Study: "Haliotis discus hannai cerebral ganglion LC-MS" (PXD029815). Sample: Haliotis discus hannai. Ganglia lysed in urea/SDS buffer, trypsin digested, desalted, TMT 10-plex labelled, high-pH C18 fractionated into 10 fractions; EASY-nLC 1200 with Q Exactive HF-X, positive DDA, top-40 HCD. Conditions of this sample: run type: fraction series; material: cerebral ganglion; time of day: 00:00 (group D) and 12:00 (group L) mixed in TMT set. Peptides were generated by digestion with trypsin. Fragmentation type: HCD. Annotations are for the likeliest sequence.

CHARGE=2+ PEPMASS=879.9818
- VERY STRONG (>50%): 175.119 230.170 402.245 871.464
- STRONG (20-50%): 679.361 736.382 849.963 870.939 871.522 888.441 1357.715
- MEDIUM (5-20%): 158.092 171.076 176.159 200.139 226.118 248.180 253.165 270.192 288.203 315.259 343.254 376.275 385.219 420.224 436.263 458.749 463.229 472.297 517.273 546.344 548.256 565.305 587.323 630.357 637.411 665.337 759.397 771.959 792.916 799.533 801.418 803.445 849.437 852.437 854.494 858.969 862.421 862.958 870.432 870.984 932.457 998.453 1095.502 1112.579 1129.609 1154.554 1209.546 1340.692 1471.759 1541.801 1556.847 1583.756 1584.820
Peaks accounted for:
y(1) 175.119
y(2) 288.203
y(3) 402.245
y(4) 517.273
y(5) 630.357
y(6) 759.397
y(7) 888.441
b(2) 270.192
b(5) 871.522
b(7) 1129.609
b(7)^2 565.305
b(9) 1357.715
b(9)^2 679.361
b(10) 1471.759
b(10)^2 736.382
y(1)-17 158.092
y(3)-17 385.219
y(7)-18 870.432
b(2)-17 253.165
b(5)-17 854.494
b(7)-17 1112.579
b(9)-17 1340.692
precursor-17^2 871.464
tag ion 230.170
ID: LREK(tmt)DEEIDNIR - 0.99
Elemental formula: C71[13C]4H128N21[15N]O26
Calculated mass: 1757.9475 Da
Bond coverage: 8 of 11
Precursor neutral mass: 1757.949 Da
Order taken from the database: L1-R2, E3-D5